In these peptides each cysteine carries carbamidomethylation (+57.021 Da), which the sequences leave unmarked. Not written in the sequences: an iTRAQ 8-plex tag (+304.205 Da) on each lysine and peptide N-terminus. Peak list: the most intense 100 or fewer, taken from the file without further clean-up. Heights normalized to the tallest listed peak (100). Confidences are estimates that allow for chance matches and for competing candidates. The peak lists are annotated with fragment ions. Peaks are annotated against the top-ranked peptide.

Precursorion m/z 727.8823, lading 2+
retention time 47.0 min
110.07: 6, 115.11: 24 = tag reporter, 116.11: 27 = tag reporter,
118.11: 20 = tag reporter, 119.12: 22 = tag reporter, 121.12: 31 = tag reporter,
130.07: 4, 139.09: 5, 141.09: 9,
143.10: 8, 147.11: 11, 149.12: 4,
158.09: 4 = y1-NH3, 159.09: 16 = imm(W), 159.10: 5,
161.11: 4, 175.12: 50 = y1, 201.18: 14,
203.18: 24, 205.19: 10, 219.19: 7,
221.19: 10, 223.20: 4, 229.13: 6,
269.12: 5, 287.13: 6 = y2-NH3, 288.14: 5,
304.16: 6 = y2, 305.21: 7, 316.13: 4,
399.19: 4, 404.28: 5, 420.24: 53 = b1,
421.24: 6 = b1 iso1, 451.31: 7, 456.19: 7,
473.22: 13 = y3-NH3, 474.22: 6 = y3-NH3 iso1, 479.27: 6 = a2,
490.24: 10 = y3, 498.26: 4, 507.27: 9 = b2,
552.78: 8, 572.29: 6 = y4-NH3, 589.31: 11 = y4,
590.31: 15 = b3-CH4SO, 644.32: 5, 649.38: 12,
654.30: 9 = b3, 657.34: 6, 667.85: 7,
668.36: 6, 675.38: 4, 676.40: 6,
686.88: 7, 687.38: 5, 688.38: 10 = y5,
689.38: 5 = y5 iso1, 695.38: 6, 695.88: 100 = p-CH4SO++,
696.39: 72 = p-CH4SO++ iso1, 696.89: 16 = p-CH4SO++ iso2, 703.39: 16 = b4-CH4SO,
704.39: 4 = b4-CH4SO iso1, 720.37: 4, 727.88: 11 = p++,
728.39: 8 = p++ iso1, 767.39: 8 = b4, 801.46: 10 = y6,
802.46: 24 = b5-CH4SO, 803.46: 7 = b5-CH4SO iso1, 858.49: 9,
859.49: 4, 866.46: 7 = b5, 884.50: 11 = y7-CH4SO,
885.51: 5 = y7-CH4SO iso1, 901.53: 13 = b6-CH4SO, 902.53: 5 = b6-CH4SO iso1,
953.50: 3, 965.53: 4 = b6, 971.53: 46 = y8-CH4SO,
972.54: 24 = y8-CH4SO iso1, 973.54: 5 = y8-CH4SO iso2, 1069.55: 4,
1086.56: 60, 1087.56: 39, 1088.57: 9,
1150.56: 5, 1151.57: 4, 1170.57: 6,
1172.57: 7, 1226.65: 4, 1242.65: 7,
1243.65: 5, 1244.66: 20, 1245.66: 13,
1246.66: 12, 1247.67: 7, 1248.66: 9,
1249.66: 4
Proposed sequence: DSM(ox)IVVWER, 0.99
Formula: C57[13C]7H103N16[15N]O19S
Calculated mass: 1453.7542 Da
Share of listed intensity explained: 61%
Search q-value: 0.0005
Observed mass: 1453.750 Da
Residues the ladder does not order: none

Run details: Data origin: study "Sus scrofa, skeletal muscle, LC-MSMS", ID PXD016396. Species: Sus scrofa domesticus. Sample conditions: run type: fraction series; strain: Duroc x Landrace x Large White crossbred; material: longissimus dorsi skeletal muscle; multiplexed diets: control (1.31% lysine), lysine deficiency (0.83% lysine), lysine rescue, pooled reference; fraction: 12. The protein sample was treated with trypsin for digestion. Spectra were acquired by HCD fragmentation; the instrument was Orbitrap Fusion.